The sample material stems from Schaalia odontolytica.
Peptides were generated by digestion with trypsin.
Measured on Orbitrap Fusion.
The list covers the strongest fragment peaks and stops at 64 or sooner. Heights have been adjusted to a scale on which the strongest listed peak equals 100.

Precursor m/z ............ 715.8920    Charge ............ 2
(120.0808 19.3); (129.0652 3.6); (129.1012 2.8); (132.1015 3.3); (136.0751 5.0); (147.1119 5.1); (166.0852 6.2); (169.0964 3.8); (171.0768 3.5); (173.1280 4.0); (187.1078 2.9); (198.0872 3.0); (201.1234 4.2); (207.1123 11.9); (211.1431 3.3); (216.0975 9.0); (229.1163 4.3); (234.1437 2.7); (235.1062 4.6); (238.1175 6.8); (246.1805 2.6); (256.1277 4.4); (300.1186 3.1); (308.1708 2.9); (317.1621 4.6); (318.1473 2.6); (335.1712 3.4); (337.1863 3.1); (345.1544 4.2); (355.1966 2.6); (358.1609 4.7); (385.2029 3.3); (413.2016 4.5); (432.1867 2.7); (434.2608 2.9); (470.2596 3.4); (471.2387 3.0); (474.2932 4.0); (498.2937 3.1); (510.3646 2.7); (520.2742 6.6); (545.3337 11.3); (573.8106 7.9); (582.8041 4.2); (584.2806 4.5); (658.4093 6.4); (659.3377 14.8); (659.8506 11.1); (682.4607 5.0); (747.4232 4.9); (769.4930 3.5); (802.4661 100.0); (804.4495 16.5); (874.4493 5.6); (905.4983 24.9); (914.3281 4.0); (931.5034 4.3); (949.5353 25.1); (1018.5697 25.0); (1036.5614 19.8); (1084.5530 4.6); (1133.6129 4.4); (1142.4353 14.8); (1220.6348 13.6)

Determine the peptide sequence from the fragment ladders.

Charge 2+ and m/z 715.8920 put the neutral mass of the precursor at 1429.769 Da.

y ions: C-terminus first, starting mass water plus a proton (19.018):
y1 147.1119: +128.0941 = K
y2 234.1437: +87.0318 = S
y4 434.2608: +200.1171 = a gap consistent with L/I + S, or T + V
y? 747.4232: +313.1624 = residues left unassigned
y? 804.4495: +57.0263 = G
y? 905.4983: +101.0488 = T
y? 1018.5697: +113.0714 = L/I
y? 1133.6129: +115.0432 = D
y? 1220.6348: +87.0219 = S
Last y -> MH+ (whole peptide): 210.14 = a gap consistent with L/I + P

b series from the N-terminal end, starting value H+ (1.007):
b2 211.1431: +210.1358 = a gap consistent with L/I + P
b4 413.2016: +202.0585 = a gap consistent with A + M, or D + S
b? 1084.5530: +671.3514 = residues left unassigned
From the final b ion to the full peptide (MH+, water subtracted): 328.21 = residues left unassigned

Between the cleavages of b 1084.5530 and y 434.2608, by the precursor mass: 87.03 = S
Between the cleavages of b 1084.5530 and y 234.1437, by the precursor mass: 113.09 = L/I

What the steps support is [gap 210.1358]SDLTG[gap 313.1624]SLSK; they leave the rest open. Each L may be isoleucine.

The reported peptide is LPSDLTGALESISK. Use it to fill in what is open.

210.1358: LP, 210.137 by calculation
313.1624: ALE, 313.164 by calculation
The peptide's calculated mass is 1429.766 Da.

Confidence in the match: secure
Matched peaks: 147.1119 [y1] | 234.1437 [y2] | 434.2608 [y4] | 747.4232 [y7] | 804.4495 [y8] | 905.4983 [y9] | 1018.5697 [y10] | 1133.6129 [y11] | 1220.6348 [y12] | 659.3377 [y13^2] | 211.1431 [b2] | 413.2016 [b4] | 1084.5530 [b11] | 129.1012 [y1-H2O] | 300.1186 [PSD internal]